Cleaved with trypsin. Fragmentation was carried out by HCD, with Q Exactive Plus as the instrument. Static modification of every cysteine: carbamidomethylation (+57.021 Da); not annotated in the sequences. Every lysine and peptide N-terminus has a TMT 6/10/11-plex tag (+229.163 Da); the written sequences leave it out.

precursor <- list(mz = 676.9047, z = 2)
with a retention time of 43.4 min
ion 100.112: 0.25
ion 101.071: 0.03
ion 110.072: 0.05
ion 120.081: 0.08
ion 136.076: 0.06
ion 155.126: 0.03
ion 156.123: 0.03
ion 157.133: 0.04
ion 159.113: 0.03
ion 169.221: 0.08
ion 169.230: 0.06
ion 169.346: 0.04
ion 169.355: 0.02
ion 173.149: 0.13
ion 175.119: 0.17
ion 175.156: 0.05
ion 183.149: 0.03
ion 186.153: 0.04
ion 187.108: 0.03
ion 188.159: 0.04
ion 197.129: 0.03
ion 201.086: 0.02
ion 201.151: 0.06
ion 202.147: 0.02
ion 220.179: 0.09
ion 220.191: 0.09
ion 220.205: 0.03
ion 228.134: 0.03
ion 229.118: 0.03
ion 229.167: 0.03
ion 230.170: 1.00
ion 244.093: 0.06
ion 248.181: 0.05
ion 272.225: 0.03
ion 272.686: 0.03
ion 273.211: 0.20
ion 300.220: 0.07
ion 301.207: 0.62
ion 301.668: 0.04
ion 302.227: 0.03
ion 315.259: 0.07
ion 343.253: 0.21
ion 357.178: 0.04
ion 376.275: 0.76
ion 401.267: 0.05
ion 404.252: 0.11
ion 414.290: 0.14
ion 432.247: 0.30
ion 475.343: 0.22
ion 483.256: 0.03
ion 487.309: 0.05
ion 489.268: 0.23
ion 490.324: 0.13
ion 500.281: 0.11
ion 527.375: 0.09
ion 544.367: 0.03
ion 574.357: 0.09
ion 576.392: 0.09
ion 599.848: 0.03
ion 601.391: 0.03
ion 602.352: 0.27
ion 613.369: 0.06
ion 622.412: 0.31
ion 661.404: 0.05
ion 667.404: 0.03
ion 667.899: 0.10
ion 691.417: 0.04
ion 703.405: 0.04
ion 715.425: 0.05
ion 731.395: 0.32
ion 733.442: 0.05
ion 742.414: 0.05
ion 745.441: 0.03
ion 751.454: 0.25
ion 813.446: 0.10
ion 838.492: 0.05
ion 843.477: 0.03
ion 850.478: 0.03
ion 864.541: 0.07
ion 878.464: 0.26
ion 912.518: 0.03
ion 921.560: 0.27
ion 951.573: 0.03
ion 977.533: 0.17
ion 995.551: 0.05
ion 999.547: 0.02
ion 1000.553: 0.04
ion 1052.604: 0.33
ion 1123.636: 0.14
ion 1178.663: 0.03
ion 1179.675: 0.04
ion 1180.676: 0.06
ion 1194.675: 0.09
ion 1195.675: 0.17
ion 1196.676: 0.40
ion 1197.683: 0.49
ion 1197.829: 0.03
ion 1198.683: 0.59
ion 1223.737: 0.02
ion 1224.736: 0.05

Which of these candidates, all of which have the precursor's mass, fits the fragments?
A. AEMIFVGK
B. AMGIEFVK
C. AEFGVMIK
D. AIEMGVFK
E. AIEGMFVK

Candidate B.

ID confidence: 0.99
Assigned peaks:
230.170 cleaved tag
376.275 y1
301.207 b1
1052.604 y7
731.395 b5
622.412 y3
432.247 b2
602.352 b4
921.560 y6
878.464 b6
751.454 y4
489.268 b3
475.343 y2
273.211 a1
977.533 b7
404.252 a2
667.899 prec-H2O++
574.357 a4
120.081 immonium F
864.541 y5
733.442 y4-H2O
703.405 a5